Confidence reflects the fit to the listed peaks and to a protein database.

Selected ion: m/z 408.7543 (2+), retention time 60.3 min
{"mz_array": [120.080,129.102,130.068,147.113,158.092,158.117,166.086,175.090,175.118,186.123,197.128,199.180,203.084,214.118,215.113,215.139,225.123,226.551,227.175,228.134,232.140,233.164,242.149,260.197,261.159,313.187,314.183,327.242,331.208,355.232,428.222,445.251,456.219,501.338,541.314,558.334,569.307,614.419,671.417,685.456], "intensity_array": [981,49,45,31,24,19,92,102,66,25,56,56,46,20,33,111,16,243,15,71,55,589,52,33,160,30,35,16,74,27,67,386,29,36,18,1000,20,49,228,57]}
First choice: MALGAIIK (0.80)
Matched peaks:
mz,ion
129.102,y1-18
147.113,y1
175.090,a2
203.084,b2
260.197,y2
501.338,y5
614.419,y6
685.456,y7

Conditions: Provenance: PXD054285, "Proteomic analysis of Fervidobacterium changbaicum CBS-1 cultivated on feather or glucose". Material from Fervidobacterium changbaicum was analysed. The sample: strain: CBS-1; genome: CP026721. Peptides were generated by digestion with trypsin. Mass spectrometer used: Orbitrap Exploris 480.